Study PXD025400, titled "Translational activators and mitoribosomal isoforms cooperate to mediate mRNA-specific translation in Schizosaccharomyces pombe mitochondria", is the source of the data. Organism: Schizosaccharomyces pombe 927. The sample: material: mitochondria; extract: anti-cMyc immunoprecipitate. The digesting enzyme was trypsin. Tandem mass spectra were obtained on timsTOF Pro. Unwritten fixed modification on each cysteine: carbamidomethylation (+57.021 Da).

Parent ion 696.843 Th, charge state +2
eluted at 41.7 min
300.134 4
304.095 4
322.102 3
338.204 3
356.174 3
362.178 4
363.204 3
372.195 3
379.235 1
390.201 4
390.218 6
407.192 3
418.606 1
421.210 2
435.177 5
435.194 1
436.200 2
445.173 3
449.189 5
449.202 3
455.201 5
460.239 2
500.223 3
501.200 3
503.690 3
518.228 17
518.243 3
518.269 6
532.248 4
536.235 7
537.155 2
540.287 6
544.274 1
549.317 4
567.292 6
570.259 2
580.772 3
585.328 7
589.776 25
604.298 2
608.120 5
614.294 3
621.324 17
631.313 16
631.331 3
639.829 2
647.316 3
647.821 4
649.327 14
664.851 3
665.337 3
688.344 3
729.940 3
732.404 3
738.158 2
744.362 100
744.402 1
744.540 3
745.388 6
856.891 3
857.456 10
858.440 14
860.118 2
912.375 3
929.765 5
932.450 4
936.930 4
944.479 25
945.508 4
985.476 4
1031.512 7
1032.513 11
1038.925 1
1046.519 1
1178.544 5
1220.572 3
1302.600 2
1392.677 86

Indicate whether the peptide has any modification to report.
Yes. On the peptide: oxidation on M3.

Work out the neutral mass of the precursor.
1391.671 Da [(m/z − 1.00728) × 2].

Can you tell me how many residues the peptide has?
The peptide is 13 residues long.

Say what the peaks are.
518.269: y5; 647.316: y6; 744.362: y7; 857.456: y8; 944.479: y9; 1031.512: y10; 1178.544: y11; 589.776: y11++; 362.178: b3; 449.202: b4; 536.235: b5; 649.327: b6; 372.195: y4-H2O; 580.772: y11-H2O++; 518.228: b5-H2O; 585.328: b6-CH4SO; 631.313: b6-H2O; 985.476: b9-H2O; 421.210: a4; 621.324: a6; 1392.677: parent; 435.194: LM[Oxidation]SS internal

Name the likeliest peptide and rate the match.
TLM[Oxidation]SSIPEQSGAR, 99%

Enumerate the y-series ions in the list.
y5, y6, y7, y8, y9, y10 and y11.

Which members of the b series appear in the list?
b3, b4, b5 and b6.

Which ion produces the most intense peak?
m/z 744.362 represents y7, namely the last 7 residues (PEQSGAR), charge 1+.